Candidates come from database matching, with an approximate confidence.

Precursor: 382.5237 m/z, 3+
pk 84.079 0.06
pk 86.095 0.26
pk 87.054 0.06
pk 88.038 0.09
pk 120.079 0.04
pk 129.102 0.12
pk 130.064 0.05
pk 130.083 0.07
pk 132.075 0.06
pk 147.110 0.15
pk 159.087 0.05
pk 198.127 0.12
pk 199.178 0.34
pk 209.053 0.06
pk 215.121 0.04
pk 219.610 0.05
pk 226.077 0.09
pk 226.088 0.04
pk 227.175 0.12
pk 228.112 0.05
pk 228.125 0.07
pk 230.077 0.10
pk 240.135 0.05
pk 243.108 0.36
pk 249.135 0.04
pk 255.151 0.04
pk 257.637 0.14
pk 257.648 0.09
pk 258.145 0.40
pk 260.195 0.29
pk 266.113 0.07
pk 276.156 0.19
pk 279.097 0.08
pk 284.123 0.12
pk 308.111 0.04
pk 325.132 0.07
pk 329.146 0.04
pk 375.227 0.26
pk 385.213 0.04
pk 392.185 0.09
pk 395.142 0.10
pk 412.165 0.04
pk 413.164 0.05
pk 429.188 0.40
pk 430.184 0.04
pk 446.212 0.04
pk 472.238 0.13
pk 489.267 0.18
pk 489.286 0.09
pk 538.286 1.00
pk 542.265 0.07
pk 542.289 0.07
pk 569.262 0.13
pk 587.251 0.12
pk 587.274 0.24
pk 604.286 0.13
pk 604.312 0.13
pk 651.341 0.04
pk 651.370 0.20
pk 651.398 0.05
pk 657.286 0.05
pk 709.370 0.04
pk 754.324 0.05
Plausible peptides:
1) NQWIDNVEK	firm
Molecular formula: C50H76N14O17
Calculated mass: 1144.5513 Da
Cleavages seen: 7 of 8
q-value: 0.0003
From protein: Vinculin (VCL, P18206)
Location: 700-708
Fragment annotation: 147.11 -> y1 +K, 276.16 -> y2 +E, 375.23 -> y3 +V, 489.27 -> y4 +N, 604.29 -> y5 +D, 243.11 -> b2 +NQ, 429.19 -> b3 +W, 542.27 -> b4 +I, 657.29 -> b5 +D, 129.10 -> y1-H2O, 258.15 -> y2-H2O, 472.24 -> y4-NH3, 587.27 -> y5-NH3, 412.17 -> b3-NH3, 754.32 -> b6-NH3, 87.05 -> a1, 329.15 -> int(DNV), 86.10 -> imm L/I, 88.04 -> imm D

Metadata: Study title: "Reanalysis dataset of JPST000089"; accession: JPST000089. This sample is of Homo sapiens origin. Conditions of this sample: strain: TIG-120; material: dermal fibroblast cells. Digested with trypsin. The instrument used was TripleTOF 5600.